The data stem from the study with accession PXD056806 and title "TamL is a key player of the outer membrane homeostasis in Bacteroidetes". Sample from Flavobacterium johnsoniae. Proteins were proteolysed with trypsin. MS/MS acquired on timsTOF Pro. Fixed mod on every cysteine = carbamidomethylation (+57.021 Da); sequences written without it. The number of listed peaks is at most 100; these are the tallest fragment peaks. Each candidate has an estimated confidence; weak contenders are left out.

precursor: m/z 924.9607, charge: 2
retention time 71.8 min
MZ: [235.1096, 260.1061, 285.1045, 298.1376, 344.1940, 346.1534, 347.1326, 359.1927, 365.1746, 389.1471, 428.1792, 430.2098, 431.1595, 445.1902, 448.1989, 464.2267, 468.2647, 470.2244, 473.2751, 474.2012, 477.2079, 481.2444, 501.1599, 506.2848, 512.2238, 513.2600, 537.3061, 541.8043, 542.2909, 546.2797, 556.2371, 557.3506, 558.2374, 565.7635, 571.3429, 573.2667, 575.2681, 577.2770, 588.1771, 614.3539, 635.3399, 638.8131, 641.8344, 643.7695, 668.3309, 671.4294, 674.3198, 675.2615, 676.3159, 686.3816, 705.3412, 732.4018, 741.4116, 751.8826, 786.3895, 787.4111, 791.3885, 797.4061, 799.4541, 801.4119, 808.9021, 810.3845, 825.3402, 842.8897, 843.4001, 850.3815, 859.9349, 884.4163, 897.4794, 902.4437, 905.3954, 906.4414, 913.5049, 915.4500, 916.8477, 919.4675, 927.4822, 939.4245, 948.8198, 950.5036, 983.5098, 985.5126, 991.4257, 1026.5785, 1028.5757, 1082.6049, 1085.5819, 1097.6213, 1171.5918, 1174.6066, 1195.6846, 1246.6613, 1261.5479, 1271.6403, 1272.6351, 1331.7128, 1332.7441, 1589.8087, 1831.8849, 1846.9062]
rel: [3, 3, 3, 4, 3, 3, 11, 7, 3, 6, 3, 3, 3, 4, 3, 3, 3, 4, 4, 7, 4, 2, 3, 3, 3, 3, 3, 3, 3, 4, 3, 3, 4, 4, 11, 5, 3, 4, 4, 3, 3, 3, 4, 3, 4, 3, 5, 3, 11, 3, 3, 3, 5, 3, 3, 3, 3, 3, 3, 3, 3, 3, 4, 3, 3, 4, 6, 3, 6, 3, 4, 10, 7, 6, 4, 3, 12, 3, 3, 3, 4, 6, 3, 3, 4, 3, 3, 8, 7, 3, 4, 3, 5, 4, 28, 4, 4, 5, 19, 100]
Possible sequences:
#1 MQEESFALNEVVIDPK (confidence 90%)
Molecular formula: C81H129N19O28S | Calculated monoisotopic mass: 1847.8975 Da | Error: +5.0 ppm | Intensity explained: 13% | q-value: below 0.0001 | From protein: CarboxypepD_reg-like domain-containing protein (SAMN05444388_103111, A0A1M5KKC6) | Taxon: Flavobacterium johnsoniae | Measured neutral mass: 1847.907 Da
What each peak is: 260.1061 b_2+ | 359.1927 y_3+ | 389.1471 b_3+ | 501.1599 b_4-NH3+ | 571.3429 y_5+ | 786.3895 y_14-H2O++ | 799.4541 y_7+ | 913.5049 y_8+ | 1026.5785 y_9+ | 1097.6213 y_10+ | 1261.5479 b_11-NH3+ | 1331.7128 y_12+ | 1589.8087 y_14+